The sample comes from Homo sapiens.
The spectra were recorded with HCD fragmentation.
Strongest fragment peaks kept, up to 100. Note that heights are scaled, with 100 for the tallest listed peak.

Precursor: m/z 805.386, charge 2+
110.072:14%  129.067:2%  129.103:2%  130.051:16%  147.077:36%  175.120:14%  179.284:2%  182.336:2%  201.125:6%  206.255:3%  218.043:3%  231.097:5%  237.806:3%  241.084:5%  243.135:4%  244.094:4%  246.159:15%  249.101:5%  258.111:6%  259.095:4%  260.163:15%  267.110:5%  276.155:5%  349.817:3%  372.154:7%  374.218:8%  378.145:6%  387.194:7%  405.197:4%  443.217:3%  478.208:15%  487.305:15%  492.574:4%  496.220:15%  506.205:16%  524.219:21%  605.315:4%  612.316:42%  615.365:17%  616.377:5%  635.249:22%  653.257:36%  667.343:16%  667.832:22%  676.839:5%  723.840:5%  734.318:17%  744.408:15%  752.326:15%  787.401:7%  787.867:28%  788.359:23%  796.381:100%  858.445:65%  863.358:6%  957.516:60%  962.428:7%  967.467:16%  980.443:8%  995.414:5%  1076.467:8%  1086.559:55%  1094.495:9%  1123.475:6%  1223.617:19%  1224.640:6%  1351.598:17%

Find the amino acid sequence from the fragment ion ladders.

The uncharged mass of the precursor at m/z 805.386 (2+) is 1608.757 Da.

Start at 19.018 (water plus a proton) and follow the y series from the C-terminus:
y1 175.120: +156.102 = R
y2 246.159: +71.039 = A
y3 374.218: +128.059 = Q
y4 487.305: +113.087 = L/I
y5 615.365: +128.060 = Q
y6 744.408: +129.043 = E
y7 858.445: +114.037 = N
y8 957.516: +99.071 = V
y9 1086.559: +129.043 = E
y10 1223.617: +137.058 = H
From the last y ion up to MH+: 386.15 = an unassigned stretch

b fragments, read from the N-terminus, starting with one proton (1.007):
b2 259.095: +258.088 = tentatively E + E
b4 524.219: +265.124 = a gap that could be H + Q
b5 653.257: +129.038 = E
b6 752.326: +99.069 = V
b8 995.414: +243.088 = a gap that could be D + Q, or E + N, or G + W
b9 1123.475: +128.061 = Q

Between the cleavages of b 259.095 and y 1223.617, by the precursor mass: 128.06 = Q

The steps fix [258.088 Da]QHEVNEQLQAR, where a mass stands for residues that they leave open. Each L may be isoleucine.

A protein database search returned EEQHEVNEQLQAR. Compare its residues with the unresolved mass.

258.088: EE, 258.085 by calculation
Total: 1608.749 Da calculated, 1608.757 Da from the precursor.

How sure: very high
Matched peaks:
  110.07 immonium H
  175.12 y1
  231.10 a2
  241.08 b2-H2O
  244.09 int NE
  246.16 y2
  249.10 int HE-H2O
  258.11 int EQ
  259.10 b2
  267.11 int HE
  372.15 int NEQ
  374.22 y3
  487.31 y4
  496.22 a4
  506.21 b4-H2O
  524.22 b4
  612.32 y10²⁺
  615.37 y5
  635.25 b5-H2O
  653.26 b5
  667.34 y11-H2O²⁺
  667.83 y11-NH3²⁺
  734.32 b6-H2O
  744.41 y6
  752.33 b6
  796.38 parent-H2O²⁺
  858.45 y7
  957.52 y8
  995.41 b8
  1086.56 y9
  1123.48 b9
  1223.62 y10